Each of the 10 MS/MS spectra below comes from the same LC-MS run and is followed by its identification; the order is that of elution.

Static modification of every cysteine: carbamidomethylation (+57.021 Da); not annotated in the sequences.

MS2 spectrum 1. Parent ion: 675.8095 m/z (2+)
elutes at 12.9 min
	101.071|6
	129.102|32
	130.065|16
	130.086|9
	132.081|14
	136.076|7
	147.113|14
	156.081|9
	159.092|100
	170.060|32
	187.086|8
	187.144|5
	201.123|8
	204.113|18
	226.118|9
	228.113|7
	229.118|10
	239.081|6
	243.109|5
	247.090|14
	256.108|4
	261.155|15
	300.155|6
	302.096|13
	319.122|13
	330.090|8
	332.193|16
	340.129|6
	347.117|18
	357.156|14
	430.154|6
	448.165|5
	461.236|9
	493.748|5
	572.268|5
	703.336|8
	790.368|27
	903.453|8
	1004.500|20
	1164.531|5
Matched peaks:
159.092	immonium W
129.102	y1-H2O
790.368	y7
1004.500	y9
347.117	b2
332.193	y3
261.155	y2
147.113	y1
319.122	a2
130.086	y1-NH3
461.236	y4
201.123	int. IS
703.336	y6
903.453	y8
101.071	immonium Q
430.154	b3-H2O
493.748	y9-H2O^2
448.165	b3
1164.531	y10
572.268	y5-NH3
243.109	int. NQ
Putative peptide: WCTISNQEANK (secure)
Modified residues: only the fixed ones | Error: +0.8 ppm | Matched intensity: 61%

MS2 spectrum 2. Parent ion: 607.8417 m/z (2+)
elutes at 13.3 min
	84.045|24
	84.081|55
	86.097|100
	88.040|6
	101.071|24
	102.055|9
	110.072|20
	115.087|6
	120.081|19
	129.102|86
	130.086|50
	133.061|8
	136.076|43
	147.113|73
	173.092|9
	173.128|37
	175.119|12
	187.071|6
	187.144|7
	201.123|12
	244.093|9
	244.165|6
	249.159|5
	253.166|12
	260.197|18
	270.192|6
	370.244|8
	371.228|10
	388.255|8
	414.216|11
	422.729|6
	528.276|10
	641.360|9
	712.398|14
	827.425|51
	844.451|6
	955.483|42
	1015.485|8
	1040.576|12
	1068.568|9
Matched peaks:
86.097	immonium L/I
129.102	y1-H2O
147.113	y1
84.081	immonium K-NH3
827.425	b7
130.086	y1-NH3
955.483	b8
101.071	immonium Q
84.045	immonium E-H2O
260.197	y2
712.398	b6
253.166	b2-NH3
1040.576	a9
414.216	b7^2
528.276	b4
371.228	y3-NH3
102.055	immonium E
1068.568	b9
641.360	b5
244.093	int. DQ
370.244	y3-H2O
388.255	y3
187.071	int. AD
270.192	b2
88.040	immonium D
Putative peptide: LREEIADQIK (secure)
Modified residues: none | Error: +1.8 ppm | Matched intensity: 77%

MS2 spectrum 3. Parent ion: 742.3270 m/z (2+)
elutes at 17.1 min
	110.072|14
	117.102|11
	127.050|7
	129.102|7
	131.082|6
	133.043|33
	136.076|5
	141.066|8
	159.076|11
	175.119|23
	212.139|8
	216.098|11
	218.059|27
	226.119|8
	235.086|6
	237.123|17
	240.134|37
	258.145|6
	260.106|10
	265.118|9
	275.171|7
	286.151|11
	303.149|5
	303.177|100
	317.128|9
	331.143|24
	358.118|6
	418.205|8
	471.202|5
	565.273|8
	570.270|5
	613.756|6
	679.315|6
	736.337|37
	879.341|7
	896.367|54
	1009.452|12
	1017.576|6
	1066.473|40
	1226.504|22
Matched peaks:
303.177	y2
896.367	y7
1066.473	y9
240.134	b3-H2O
736.337	y6
133.043	immonium C(cam)
218.059	int. CG
331.143	int. CGL
175.119	y1
1226.504	y10
1009.452	y8
159.076	b2
286.151	y2-NH3
260.106	int. VC
317.128	int. VCG
418.205	y3
565.273	y4
141.066	b2-H2O
879.341	y7-NH3
258.145	b3
679.315	y5
131.082	a2
613.756	y10^2
570.270	b6-H2O
Putative peptide: GTVCGLCGNFDQR (secure)
Modified residues: only the fixed ones | Error: +3.4 ppm | Matched intensity: 79%

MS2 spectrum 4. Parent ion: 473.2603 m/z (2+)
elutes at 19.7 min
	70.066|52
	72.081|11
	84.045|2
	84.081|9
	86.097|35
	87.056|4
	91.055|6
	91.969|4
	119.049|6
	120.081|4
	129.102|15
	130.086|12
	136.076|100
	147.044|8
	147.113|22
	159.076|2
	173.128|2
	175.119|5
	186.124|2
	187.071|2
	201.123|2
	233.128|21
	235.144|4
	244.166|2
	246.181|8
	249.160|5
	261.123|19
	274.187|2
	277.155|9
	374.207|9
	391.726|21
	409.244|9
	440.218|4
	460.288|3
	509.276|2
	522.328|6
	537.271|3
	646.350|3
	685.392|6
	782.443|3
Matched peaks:
136.076	immonium Y
70.066	immonium P
86.097	immonium L/I
147.113	y1
233.128	a2
391.726	y6^2
261.123	b2
129.102	y1-H2O
130.086	y1-NH3
72.081	immonium V
84.081	immonium K-NH3
277.155	int. YI
374.207	int. PYI
409.244	y3
246.181	y2
522.328	y4
685.392	y5
249.160	int. YI-CO
440.218	int. YIY
537.271	b4
782.443	y6
509.276	a4
Putative peptide: YPYIYVK (secure)
Modified residues: none | Error: +5.6 ppm | Matched intensity: 86%

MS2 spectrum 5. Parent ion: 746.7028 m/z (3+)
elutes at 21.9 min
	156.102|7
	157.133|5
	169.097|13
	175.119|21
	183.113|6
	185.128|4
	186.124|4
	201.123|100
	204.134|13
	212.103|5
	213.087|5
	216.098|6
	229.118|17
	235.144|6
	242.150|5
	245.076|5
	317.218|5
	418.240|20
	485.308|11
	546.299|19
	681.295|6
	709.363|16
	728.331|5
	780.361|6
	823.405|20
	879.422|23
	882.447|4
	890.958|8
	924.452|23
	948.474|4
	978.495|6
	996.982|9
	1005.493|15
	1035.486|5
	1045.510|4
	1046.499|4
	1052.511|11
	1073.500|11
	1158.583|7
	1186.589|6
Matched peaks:
201.123	a2
924.452	y8
175.119	y1
823.405	y7
418.240	y4
546.299	y5
229.118	b2
709.363	y6
1005.493	y17^2
1052.511	y9
1073.500	b9
996.982	y17-NH3^2
890.958	y15^2
1158.583	a10
1186.589	b10
216.098	int. TN
728.331	b6
242.150	int. LQ
1035.486	y9-NH3
948.474	y16^2
1045.510	a9
882.447	y15-NH3^2
Putative peptide: DINDNRPTFLQTNYQGSVR (secure)
Modified residues: none | Error: +1.8 ppm | Matched intensity: 71%

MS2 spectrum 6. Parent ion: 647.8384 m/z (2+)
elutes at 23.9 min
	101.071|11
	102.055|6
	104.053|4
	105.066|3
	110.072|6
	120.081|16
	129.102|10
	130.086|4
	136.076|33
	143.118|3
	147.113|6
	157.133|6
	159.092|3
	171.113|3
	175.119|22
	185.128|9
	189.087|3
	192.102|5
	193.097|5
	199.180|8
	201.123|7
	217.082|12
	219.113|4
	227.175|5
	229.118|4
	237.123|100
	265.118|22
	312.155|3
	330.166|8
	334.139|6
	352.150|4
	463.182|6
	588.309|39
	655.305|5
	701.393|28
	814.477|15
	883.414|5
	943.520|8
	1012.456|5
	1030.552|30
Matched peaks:
237.123	a2
588.309	y5
136.076	immonium Y
1030.552	y9
701.393	y6
265.118	b2
175.119	y1
814.477	y7
217.082	int. SE
199.180	int. LI-CO
330.166	int. SEL
943.520	y8
334.139	b3-H2O
463.182	b4-H2O
102.055	immonium E
227.175	int. LI
352.150	b3
312.155	int. SEL-H2O
171.113	int. IG
189.087	int. SE-CO
143.118	int. IG-CO
Putative peptide: TYSELIGNIER (secure)
Modified residues: none | Error: +4.5 ppm | Matched intensity: 76%

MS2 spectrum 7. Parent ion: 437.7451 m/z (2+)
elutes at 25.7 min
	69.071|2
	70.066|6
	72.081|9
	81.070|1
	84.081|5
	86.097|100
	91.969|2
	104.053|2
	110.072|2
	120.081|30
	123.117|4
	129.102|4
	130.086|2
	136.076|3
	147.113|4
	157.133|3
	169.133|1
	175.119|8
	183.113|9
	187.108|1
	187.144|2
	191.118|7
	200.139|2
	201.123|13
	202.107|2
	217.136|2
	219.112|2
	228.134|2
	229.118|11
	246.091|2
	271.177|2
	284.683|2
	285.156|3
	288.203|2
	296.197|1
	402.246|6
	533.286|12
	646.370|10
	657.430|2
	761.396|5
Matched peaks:
86.097	immonium L/I
201.123	a2
533.286	y4
229.118	b2
646.370	y5
175.119	y1
402.246	y3
761.396	y6
200.139	int. NL-CO
228.134	int. NL
104.053	immonium M
271.177	y2-NH3
288.203	y2
246.091	int. MN
Putative peptide: LDIMNLR (secure)
Modified residues: none | Error: +1.6 ppm | Matched intensity: 61%

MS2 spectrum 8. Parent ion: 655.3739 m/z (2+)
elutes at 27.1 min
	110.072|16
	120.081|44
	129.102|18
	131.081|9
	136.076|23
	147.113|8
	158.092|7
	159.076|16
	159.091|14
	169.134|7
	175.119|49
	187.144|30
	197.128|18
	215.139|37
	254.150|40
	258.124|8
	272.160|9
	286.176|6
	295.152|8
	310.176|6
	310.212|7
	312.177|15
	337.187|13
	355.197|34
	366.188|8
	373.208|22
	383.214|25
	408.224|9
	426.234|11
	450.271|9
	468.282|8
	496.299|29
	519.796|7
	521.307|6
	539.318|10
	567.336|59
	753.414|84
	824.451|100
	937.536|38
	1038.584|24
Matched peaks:
824.451	y7
753.414	y6
567.336	y5
175.119	y1
254.150	b3-H2O
937.536	y8
215.139	int. TL
355.197	b4-H2O
187.144	int. TL-CO
496.299	y4
383.214	y3
1038.584	y9
373.208	b4
197.128	int. TL-H2O
110.072	immonium H
159.076	b2
312.177	y2
159.091	immonium W
539.318	b6-H2O
272.160	b3
131.081	a2
258.124	int. AW
468.282	b5-H2O
295.152	y2-NH3
366.188	y3-NH3
519.796	y9^2
158.092	y1-NH3
286.176	int. TLA
Putative peptide: GTLTLAWAIAHR (secure)
Modified residues: none | Error: +2.3 ppm | Matched intensity: 82%

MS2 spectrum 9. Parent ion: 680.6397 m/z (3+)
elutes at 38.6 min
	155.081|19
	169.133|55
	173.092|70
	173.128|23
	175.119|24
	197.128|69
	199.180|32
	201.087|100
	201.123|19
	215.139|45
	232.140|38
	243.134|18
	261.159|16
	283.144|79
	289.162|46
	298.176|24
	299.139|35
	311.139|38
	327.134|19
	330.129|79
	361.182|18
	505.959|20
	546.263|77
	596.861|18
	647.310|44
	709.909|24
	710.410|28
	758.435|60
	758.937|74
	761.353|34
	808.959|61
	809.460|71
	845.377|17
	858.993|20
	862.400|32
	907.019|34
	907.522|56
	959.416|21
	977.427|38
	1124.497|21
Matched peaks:
201.087	b2
330.129	b3
546.263	y5
173.092	a2
647.310	y6
977.427	y9
232.140	y2
761.353	y7
862.400	y8
175.119	y1
1124.497	y10
959.416	y9-H2O
361.182	y3
845.377	y8-NH3
Putative peptide: AEEIFYYFDTNTGQEGR (secure)
Modified residues: none | Error: +3.1 ppm | Matched intensity: 38%

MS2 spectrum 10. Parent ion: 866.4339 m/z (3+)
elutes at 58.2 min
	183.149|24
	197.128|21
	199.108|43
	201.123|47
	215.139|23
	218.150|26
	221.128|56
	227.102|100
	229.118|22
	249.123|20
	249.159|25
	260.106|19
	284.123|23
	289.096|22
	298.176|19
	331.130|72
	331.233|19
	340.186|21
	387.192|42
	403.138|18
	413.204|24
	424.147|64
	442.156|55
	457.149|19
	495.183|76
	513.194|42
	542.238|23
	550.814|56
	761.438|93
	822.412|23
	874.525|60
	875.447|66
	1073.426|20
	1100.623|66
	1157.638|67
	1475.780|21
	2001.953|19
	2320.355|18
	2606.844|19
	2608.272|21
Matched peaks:
761.438	y7
1157.638	y11
1100.623	y10
874.525	y8
550.814	y10^2
201.123	y2-NH3
218.150	y2
284.123	int. GPE
289.096	b3
1475.780	y14
340.186	int. PEI
457.149	b5-NH3
331.233	y3
403.138	b4
Putative peptide: AGCNALCVYLGNFGPEISETLLAK (probable)
Modified residues: only the fixed ones | Error: +5.1 ppm | Matched intensity: 37%

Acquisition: The digesting enzyme was trypsin. Instrument: Q Exactive; fragmentation: HCD.